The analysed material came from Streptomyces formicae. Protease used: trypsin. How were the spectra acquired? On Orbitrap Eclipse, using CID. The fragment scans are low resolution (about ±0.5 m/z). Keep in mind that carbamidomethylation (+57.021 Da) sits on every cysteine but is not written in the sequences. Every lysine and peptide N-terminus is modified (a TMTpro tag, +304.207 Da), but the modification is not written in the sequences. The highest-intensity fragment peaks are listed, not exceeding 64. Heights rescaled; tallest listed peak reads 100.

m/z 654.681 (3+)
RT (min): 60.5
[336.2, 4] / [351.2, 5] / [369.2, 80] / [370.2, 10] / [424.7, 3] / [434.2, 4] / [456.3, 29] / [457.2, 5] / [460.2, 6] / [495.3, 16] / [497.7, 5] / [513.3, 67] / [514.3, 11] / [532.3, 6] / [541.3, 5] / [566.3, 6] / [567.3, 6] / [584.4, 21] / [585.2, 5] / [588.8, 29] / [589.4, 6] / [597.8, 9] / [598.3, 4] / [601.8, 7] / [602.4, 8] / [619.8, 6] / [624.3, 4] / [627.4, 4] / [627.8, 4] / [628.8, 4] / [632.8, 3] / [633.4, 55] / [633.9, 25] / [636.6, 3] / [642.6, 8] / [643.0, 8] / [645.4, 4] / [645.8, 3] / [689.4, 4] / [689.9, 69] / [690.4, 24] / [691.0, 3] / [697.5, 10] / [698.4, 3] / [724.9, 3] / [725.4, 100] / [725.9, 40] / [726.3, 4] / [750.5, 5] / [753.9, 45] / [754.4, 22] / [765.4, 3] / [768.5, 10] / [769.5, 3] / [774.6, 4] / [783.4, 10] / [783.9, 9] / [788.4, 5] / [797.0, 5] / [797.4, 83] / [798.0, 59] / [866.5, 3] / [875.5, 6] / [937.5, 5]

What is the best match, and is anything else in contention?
{"DM[Oxidation]PTTAGSLALAGSPPR": "99%"}

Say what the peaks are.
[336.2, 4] [n/a] / [351.2, 5] [y3-H2O] / [369.2, 80] [y3] / [370.2, 10] [y3 M+1] / [424.7, 3] [n/a] / [434.2, 4] [n/a] / [456.3, 29] [y4] / [457.2, 5] [y4 M+1] / [460.2, 6] [n/a] / [495.3, 16] [y5-H2O] / [497.7, 5] [n/a] / [513.3, 67] [y5] / [514.3, 11] [y5 M+1] / [532.3, 6] [n/a] / [541.3, 5] [b8(2+)] / [566.3, 6] [y6-H2O] / [567.3, 6] [n/a] / [584.4, 21] [y6] / [585.2, 5] [y6 M+1] / [588.8, 29] [b9-H2O(2+)] / [589.4, 6] [n/a] / [597.8, 9] [b9(2+)] / [598.3, 4] [n/a] / [601.8, 7] [n/a] / [602.4, 8] [n/a] / [619.8, 6] [n/a] / [624.3, 4] [n/a] / [627.4, 4] [n/a] / [627.8, 4] [n/a] / [628.8, 4] [n/a] / [632.8, 3] [n/a] / [633.4, 55] [b10(2+)] / [633.9, 25] [n/a] / [636.6, 3] [n/a] / [642.6, 8] [n/a] / [643.0, 8] [n/a] / [645.4, 4] [n/a] / [645.8, 3] [n/a] / [689.4, 4] [n/a] / [689.9, 69] [b11(2+)] / [690.4, 24] [n/a] / [691.0, 3] [n/a] / [697.5, 10] [y7] / [698.4, 3] [n/a] / [724.9, 3] [n/a] / [725.4, 100] [b12(2+)] / [725.9, 40] [n/a] / [726.3, 4] [n/a] / [750.5, 5] [n/a] / [753.9, 45] [b13(2+)] / [754.4, 22] [n/a] / [765.4, 3] [b4] / [768.5, 10] [y8] / [769.5, 3] [y8 M+1] / [774.6, 4] [n/a] / [783.4, 10] [n/a] / [783.9, 9] [n/a] / [788.4, 5] [n/a] / [797.0, 5] [n/a] / [797.4, 83] [b14(2+)] / [798.0, 59] [n/a] / [866.5, 3] [b5] / [875.5, 6] [n/a] / [937.5, 5] [b6]